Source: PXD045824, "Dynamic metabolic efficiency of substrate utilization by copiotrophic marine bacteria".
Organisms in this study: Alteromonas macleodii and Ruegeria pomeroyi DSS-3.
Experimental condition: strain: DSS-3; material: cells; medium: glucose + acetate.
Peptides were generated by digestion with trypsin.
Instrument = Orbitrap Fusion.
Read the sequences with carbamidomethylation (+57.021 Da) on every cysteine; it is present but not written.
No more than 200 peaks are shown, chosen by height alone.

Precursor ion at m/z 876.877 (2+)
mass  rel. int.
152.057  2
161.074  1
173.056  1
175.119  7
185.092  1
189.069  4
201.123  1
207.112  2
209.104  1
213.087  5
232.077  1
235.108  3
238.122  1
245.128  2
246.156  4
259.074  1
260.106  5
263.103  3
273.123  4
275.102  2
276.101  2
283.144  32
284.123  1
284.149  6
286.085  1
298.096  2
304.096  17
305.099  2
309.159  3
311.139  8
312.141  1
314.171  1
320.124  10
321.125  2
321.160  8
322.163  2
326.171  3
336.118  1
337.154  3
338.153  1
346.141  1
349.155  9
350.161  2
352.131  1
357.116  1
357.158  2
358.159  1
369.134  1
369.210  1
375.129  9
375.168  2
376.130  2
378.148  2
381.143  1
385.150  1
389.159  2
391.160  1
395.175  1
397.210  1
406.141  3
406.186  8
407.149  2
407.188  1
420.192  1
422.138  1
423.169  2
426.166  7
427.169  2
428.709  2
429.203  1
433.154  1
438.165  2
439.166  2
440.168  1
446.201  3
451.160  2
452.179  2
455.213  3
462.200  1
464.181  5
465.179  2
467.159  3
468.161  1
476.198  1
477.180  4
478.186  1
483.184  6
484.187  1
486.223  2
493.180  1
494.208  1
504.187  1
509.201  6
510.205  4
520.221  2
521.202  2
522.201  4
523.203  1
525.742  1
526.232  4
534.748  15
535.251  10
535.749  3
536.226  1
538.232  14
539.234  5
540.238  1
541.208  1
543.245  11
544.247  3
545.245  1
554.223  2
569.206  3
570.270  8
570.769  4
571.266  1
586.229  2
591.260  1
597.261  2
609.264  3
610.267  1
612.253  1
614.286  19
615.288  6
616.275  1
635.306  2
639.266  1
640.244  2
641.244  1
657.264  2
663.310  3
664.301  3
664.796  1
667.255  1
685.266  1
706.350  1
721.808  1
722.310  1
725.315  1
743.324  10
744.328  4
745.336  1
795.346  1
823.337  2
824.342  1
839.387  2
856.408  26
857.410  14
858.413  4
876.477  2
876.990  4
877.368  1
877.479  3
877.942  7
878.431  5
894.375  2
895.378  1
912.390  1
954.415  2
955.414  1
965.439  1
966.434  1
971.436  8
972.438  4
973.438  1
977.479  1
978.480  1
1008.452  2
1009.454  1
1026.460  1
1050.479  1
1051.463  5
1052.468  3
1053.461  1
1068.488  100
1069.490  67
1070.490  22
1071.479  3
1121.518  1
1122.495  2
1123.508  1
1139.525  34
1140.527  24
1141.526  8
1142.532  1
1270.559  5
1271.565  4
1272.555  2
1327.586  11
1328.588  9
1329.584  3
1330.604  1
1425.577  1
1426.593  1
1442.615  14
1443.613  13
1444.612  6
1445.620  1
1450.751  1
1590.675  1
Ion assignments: 175.119 -> y1 | 246.156 -> y2 | 406.186 -> y3 | 543.245 -> y4 | 614.286 -> y5 | 743.324 -> y6 | 856.408 -> y7 | 428.709 -> y7++ | 971.436 -> y8 | 486.223 -> y8++ | 1068.488 -> y9 | 534.748 -> y9++ | 1139.525 -> y10 | 570.270 -> y10++ | 1270.559 -> y11 | 1327.586 -> y12 | 664.301 -> y12++ | 1442.615 -> y13 | 721.808 -> y13++ | 795.346 -> y14++ | 311.139 -> b2 | 426.166 -> b3 | 483.184 -> b4 | 685.266 -> b6 | 389.159 -> y3-NH3 | 597.261 -> y5-NH3 | 725.315 -> y6-H2O | 839.387 -> y7-NH3 | 420.192 -> y7-NH3++ | 954.415 -> y8-NH3 | 1050.479 -> y9-H2O | 1051.463 -> y9-NH3 | 525.742 -> y9-H2O++ | 526.232 -> y9-NH3++ | 1121.518 -> y10-H2O | 1122.495 -> y10-NH3 | 1425.577 -> y13-NH3 | 667.255 -> b6-H2O | 283.144 -> a2 | 161.074 -> int GM-CO | 173.056 -> int DG | 185.092 -> int PD-CO | 189.069 -> int GM | 209.104 -> int AH | 213.087 -> int PD | 232.077 -> int CA | 235.108 -> int FD-CO | 260.106 -> int GMA | 263.103 -> int FD | 284.123 -> int APD | 298.096 -> int HC | 304.096 -> int DGM | 314.171 -> int LEA | 320.124 -> int FDG | 326.171 -> int PDL | 357.158 -> int GMAP | 358.159 -> int DLE | 369.134 -> int AHC | 397.210 -> int APDL | 440.168 -> int AHCA | 455.213 -> int PDLE | 663.310 -> int PDLEAH | 284.149 -> a2 M+1 | 305.099 -> int DGM M+1 | 312.141 -> b2 M+1 | 321.125 -> int FDG M+1 | 407.188 -> y3 M+1 | 427.169 -> b3 M+1 | 484.187 -> b4 M+1 | 535.251 -> y9++ M+1 | 535.749 -> y9++ M+2 | 544.247 -> y4 M+1 | 545.245 -> y4 M+2 | 570.769 -> y10++ M+1 | 571.266 -> y10++ M+2 | 615.288 -> y5 M+1 | 722.310 -> y13++ M+1 | 744.328 -> y6 M+1 | 745.336 -> y6 M+2 | 857.410 -> y7 M+1 | 858.413 -> y7 M+2 | 955.414 -> y8-NH3 M+1 | 972.438 -> y8 M+1 | 973.438 -> y8 M+2 | 1052.468 -> y9-NH3 M+1 | 1069.490 -> y9 M+1 | 1070.490 -> y9 M+2 | 1140.527 -> y10 M+1 | 1141.526 -> y10 M+2 | 1142.532 -> y10 M+3 | 1271.565 -> y11 M+1 | 1328.588 -> y12 M+1 | 1329.584 -> y12 M+2 | 1443.613 -> y13 M+1 | 1444.612 -> y13 M+2 | 1445.620 -> y13 M+3
Candidate: YFDGMAPDLEAHCAR
ID confidence: 99%
Other candidates: -
Theoretical neutral mass: 1751.7396 Da | Bond coverage: 14 of 14 | Protein: Probable branched-chain-amino-acid aminotransferase (SPO0388, Q5LXH5) | Observed mass: 1751.739 Da | Order taken from the database: none